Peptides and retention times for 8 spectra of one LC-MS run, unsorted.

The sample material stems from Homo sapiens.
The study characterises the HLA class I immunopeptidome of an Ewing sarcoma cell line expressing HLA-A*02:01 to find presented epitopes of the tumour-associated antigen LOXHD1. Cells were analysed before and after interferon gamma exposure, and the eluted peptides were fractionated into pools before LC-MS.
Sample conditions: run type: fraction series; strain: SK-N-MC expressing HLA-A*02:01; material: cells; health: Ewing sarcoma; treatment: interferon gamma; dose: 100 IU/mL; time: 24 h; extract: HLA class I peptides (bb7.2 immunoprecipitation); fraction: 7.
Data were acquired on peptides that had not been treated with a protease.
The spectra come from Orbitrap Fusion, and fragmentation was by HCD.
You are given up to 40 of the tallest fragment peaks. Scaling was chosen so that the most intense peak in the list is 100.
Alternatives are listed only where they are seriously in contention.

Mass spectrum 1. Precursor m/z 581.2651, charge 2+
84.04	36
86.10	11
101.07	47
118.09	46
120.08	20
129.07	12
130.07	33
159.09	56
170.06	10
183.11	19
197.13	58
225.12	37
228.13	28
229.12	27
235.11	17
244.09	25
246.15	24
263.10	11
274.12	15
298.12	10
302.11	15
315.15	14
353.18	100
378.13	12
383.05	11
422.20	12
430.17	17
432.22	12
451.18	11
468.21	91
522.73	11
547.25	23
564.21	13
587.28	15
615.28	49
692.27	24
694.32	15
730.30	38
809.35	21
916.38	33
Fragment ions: 118.09: y1 +V, 246.15: y2 +Q, 432.22: y3 +W, 547.25: y4 +D, 694.32: y5 +F, 809.35: y6 +D, 225.12: b2 +[-17.0265]-QL, 353.18: b3 +Q, 468.21: b4 +D, 615.28: b5 +F, 730.30: b6 +D, 916.38: b7 +W, 228.13: y2-H2O, 229.12: y2-NH3, 451.18: b4-NH3, 84.04: a1, 197.13: a2, 587.28: a5, 235.11: DF-CO internal, 244.09: QD internal, 263.10: DF internal, 274.12: DW-CO internal, 302.11: DW internal, 315.15: WQ internal, 378.13: DFD internal, 430.17: DWQ internal, 564.21: DFDW internal, 86.10: imm. L/I, 101.07: imm. Q, 120.08: imm. F, 159.09: imm. W
Assignment: [-17.0265]-QLQDFDWQV
Posterior probability: 0.99
Other candidates: none
Recorded at 111.6 min

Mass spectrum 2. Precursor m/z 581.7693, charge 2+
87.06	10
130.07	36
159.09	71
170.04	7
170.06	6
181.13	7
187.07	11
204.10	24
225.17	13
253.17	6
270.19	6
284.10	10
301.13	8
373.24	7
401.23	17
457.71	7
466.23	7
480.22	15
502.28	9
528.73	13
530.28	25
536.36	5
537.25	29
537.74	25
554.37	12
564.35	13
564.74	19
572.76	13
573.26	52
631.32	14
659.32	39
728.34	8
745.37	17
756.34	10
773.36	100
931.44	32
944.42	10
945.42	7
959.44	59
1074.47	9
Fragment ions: 204.10: y2 +NA, 270.19: b2 +RL, 401.23: b3 +M, 530.28: b4 +E, 659.32: b5 +E, 773.36: b6 +N, 959.44: b7 +W, 480.22: b7++, 537.25: b8++ +N, 187.07: y2-NH3, 253.17: b2-NH3, 756.34: b6-NH3, 528.73: b8-NH3++, 373.24: a3, 502.28: a4, 631.32: a5, 745.37: a6, 931.44: a7, 572.76: parent-H2O++, 573.26: parent-NH3++, 301.13: NW internal, 87.06: imm. N, 159.09: imm. W
Assignment: RLMEENWNA
Posterior probability: 0.99
Other candidates: none
Recorded at 52.0 min

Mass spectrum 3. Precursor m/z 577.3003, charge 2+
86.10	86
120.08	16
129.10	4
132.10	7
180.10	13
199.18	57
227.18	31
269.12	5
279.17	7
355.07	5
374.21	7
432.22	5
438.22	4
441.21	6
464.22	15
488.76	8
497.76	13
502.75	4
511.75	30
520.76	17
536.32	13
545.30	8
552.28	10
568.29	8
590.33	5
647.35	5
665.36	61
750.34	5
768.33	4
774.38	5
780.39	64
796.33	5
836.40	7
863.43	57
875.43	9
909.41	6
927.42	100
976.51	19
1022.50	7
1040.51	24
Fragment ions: 132.10: y1 +L, 279.17: y2 +F, 536.32: y4 +RT, 665.36: y5 +E, 780.39: y6 +D, 927.42: y7 +M[+15.9949], 464.22: y7++, 1040.51: y8 +L, 520.76: y8++, 227.18: b2 +IL, 374.21: b3 +M[+15.9949], 774.38: b6 +DER, 875.43: b7 +T, 438.22: b7++, 1022.50: b8 +F, 511.75: b8++, 647.35: y5-H2O, 863.43: y7-CH4SO, 909.41: y7-H2O, 432.22: y7-CH4SO++, 976.51: y8-CH4SO, 488.76: y8-CH4SO++, 502.75: b8-H2O++, 199.18: a2, 545.30: parent-CH4SO++, 568.29: parent-H2O++, 86.10: imm. L/I, 120.08: imm. F
Assignment: ILM[+15.9949]DERTFL
Posterior probability: 0.99
Other candidates: none
Recorded at 65.9 min

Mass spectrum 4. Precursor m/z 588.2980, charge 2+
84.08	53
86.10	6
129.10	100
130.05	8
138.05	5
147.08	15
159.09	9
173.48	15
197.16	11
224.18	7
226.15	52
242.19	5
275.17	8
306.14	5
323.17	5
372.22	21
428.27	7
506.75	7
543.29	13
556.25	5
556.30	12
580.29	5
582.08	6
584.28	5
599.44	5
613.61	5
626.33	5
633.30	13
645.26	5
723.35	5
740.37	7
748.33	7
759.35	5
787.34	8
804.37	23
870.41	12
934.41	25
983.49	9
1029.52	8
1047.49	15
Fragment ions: 147.08: y1 +Q, 275.17: y2 +K, 372.22: y3 +P, 633.30: y5 +M[+15.9949]N, 748.33: y6 +D, 934.41: y7 +W, 1047.49: y8 +L, 242.19: b2 +KL, 428.27: b3 +W, 543.29: b4 +D, 804.37: b6 +M[+15.9949]N, 1029.52: b8 +PK, 130.05: y1-NH3, 870.41: y7-CH4SO, 983.49: y8-CH4SO, 224.18: b2-H2O, 626.33: b5-CH4SO, 740.37: b6-CH4SO, 787.34: b6-NH3, 506.75: b8-NH3++, 556.30: parent-CH4SO++, 84.08: imm. K-NH3, 86.10: imm. L/I, 159.09: imm. W
Assignment: KLWDM[+15.9949]NPKQ
Posterior probability: 0.99
Other candidates: none
Recorded at 31.5 min

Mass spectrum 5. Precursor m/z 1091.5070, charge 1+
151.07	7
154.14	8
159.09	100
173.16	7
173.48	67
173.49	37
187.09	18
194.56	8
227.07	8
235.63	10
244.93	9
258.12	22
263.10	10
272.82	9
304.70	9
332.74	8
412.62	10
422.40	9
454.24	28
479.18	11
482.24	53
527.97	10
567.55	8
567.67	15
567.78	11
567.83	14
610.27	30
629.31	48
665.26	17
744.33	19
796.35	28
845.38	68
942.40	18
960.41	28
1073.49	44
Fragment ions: 610.27: y5, 796.35: y6 +W, 482.24: b4, 629.31: b5 +F, 744.33: b6 +D, 845.38: b7 +T, 960.41: b8 +D, 942.40: b8-H2O, 454.24: a4, 1073.49: parent-H2O, 258.12: AW internal, 263.10: FD internal, 479.18: FDTD internal, 159.09: imm. W
Assignment: [-17.0265]-QLAWFDTDL
Posterior probability: 0.99
Other candidates: none
Recorded at 112.6 min

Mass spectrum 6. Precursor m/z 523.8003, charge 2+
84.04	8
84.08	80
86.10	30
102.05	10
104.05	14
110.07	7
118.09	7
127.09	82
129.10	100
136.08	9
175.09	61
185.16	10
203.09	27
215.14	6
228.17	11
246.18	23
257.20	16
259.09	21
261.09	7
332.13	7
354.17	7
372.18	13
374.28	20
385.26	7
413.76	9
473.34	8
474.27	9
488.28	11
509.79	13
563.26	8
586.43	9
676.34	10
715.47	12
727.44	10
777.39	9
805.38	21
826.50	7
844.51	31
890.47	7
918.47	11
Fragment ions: 118.09: y1 +V, 246.18: y2 +K, 374.28: y3 +K, 473.34: y4 +V, 586.43: y5 +L, 715.47: y6 +E, 844.51: y7 +E, 488.28: y8++ +M, 203.09: b2 +AM, 332.13: b3 +E, 228.17: y2-H2O, 826.50: y7-H2O, 413.76: y7-H2O++, 175.09: a2, 354.17: EEL-H2O internal, 372.18: EEL internal, 84.04: imm. E-H2O, 84.08: imm. K-NH3, 86.10: imm. L/I, 102.05: imm. E, 104.05: imm. M
Assignment: AMEELVKKV
Posterior probability: 0.99
Other candidates: none
Recorded at 40.8 min

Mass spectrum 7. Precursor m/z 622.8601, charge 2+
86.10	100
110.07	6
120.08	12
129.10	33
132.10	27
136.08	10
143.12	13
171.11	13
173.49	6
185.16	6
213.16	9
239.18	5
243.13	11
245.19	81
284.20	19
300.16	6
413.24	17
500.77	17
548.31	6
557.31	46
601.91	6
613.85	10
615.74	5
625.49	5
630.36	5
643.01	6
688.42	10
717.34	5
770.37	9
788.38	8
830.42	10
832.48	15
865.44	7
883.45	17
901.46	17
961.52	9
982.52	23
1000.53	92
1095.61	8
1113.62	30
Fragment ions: 132.10: y1 +L, 245.19: y2 +L, 688.42: y7, 832.48: y9 +GS, 961.52: y10 +E, 171.11: b2 +GL, 284.20: b3 +L, 413.24: b4 +E, 788.38: b9, 901.46: b10 +L, 1000.53: b11 +V, 1113.62: b12 +L, 770.37: b9-H2O, 883.45: b10-H2O, 982.52: b11-H2O, 1095.61: b12-H2O, 143.12: a2, 613.85: parent-H2O++, 185.16: LV-CO internal, 213.16: LV internal, 243.13: LE internal, 300.16: LEG internal, 86.10: imm. L/I
Assignment: GLLEGSSGSLVLL
Posterior probability: 0.99
Other candidates: none
Recorded at 108.0 min

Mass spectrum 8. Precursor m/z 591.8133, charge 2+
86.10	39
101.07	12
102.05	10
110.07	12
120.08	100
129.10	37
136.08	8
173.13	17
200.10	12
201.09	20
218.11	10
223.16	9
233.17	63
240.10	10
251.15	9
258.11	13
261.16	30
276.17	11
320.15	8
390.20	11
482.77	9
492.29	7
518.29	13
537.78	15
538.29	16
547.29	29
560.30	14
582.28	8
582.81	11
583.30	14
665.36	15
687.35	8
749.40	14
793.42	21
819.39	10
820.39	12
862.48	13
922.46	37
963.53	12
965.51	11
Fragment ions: 218.11: y2 +QA, 518.29: y5 +KTA, 665.36: y6 +F, 922.46: y8 +EQ, 261.16: b2 +FL, 390.20: b3 +E, 793.42: b6 +QFK, 965.51: b8 +TA, 547.29: b9++ +Q, 200.10: y2-H2O, 201.09: y2-NH3, 538.29: b9-H2O++, 233.17: a2, 582.81: parent-H2O++, 583.30: parent-NH3++, 240.10: EQ-H2O internal, 258.11: EQ internal, 276.17: FK internal, 86.10: imm. L/I, 101.07: imm. Q, 102.05: imm. E, 120.08: imm. F
Assignment: FLEQFKTAQA
Posterior probability: 0.99
Other candidates: none
Probable second peptide in the scan: HLLQQELTEA [z=2] - 251.15: b2, 320.15: y3, 492.29: b4, 749.40: b6, 862.48: b7, 963.53: b8
Recorded at 56.4 min